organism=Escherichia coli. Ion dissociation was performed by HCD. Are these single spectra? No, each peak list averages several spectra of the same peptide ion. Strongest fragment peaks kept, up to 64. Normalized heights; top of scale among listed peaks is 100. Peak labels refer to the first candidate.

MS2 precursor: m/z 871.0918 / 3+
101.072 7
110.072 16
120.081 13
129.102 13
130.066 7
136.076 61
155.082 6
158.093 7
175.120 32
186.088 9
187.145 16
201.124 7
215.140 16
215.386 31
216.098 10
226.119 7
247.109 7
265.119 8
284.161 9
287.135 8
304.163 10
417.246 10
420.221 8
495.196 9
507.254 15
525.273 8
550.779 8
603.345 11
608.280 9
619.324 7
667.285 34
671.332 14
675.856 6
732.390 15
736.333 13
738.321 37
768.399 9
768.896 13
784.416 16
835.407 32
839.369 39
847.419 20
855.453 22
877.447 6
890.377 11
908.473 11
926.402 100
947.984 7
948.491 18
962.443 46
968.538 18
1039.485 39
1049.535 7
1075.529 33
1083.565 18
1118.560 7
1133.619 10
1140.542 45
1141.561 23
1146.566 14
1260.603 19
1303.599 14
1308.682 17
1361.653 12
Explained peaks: 110.072: imm. H, 120.081: imm. F, 136.076: imm. Y, 155.082: internal GP, 158.093: y(1)-NH3, 175.120: y(1), 187.145: internal TL-CO, 201.124: internal LS, 215.140: internal TL, 226.119: internal GPA, 247.109: internal YT-H2O, 265.119: internal YT, 420.221: y(4), 507.254: y(5), 619.324: b(11)²⁺, 667.285: y(6), 671.332: b(5), 738.321: y(7), 784.416: b(6), 839.369: y(8), 855.453: b(7), 926.402: y(9), 968.538: b(8), 1039.485: y(10), 1083.565: b(9), 1303.599: y(12), 1308.682: b(12)
Top hit: FLSHWLALDGPAYTLSTAC(+57.02)SSSAR
Assignment confidence: almost certain
Other possibilities: none close
Modifications: carbamidomethylation on C19 | Calculated monoisotopic mass: 2610.2537 Da | Share of listed intensity explained: 53% | Bond coverage: 15 of 23 | Order taken from the database: F1-W5, G10-P11, Y13-T14, S21-A23